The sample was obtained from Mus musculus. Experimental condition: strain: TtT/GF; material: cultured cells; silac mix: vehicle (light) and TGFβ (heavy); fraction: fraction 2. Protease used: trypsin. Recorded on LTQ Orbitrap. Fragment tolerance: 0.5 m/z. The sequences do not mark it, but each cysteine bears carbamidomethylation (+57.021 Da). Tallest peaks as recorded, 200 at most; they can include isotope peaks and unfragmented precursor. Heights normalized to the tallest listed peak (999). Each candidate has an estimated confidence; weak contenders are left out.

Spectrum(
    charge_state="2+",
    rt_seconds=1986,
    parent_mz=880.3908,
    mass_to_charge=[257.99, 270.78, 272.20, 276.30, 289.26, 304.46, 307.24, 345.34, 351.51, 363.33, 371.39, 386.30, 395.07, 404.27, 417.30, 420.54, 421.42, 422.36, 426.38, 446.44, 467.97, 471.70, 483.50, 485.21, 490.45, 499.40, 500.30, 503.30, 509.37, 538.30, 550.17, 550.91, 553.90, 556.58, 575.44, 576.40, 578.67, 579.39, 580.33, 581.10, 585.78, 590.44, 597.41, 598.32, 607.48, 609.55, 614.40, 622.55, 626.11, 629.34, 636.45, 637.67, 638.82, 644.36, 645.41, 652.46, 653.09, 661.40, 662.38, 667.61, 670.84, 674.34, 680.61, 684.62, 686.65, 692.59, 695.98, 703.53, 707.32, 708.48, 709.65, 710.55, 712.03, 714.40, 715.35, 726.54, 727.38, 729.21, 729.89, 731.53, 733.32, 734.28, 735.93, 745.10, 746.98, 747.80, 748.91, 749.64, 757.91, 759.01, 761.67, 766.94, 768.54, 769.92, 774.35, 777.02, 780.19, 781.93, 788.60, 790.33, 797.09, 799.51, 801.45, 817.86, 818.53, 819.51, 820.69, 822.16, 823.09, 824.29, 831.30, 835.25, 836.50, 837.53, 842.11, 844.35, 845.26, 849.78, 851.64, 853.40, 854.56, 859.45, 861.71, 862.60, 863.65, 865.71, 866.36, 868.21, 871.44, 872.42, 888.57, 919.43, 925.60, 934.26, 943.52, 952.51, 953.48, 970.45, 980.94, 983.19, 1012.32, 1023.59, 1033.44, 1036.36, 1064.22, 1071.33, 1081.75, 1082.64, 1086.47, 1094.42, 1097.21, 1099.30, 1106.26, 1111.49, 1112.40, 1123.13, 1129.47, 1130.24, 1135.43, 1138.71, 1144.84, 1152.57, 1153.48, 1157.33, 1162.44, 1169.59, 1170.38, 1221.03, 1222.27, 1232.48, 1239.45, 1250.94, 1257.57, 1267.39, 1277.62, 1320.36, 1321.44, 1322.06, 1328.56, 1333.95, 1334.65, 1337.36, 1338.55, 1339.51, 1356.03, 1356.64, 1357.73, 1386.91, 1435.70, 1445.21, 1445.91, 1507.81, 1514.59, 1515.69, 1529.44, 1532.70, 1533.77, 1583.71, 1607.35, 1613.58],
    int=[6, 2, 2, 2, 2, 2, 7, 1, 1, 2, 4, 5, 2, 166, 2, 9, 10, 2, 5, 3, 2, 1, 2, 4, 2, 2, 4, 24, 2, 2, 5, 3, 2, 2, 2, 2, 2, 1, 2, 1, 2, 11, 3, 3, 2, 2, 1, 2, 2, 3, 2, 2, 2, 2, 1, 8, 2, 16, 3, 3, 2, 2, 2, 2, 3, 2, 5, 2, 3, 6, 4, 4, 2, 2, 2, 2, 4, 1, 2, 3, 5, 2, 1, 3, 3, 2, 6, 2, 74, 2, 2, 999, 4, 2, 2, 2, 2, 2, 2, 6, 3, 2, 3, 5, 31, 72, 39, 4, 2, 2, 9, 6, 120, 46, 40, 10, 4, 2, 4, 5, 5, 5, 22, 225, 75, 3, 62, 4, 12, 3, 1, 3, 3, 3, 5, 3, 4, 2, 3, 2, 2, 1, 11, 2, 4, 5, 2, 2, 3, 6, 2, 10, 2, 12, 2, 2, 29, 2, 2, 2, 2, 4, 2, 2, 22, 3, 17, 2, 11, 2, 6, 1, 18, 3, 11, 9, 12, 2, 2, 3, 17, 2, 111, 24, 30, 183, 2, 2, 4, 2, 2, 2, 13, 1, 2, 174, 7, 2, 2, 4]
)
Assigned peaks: 766.94 [y14^2], 1356.64 [b13], 1532.70 [y14], 404.27 [y3], 1338.55 [b13-H2O], 757.91 [y14-H2O^2], 503.30 [y4], 1162.44 [y10], 1533.77 [y14+i], 1357.73 [b13+i]
Likeliest peptide: VQPTGDENEEASVPCK
Certainty: 0.99
Next best: none
Chemical formula: C71H114N20O30S | Backbone bonds with an ion: 4 of 15 | From protein: Ribosomal oxygenase 2 (Riox2, Q8CD15) | Protein positions: 5-20 | Taxon: Mus musculus | Order not fixed by the main ion series: V1-Q2, P3-D6, E7-S12, P14-K16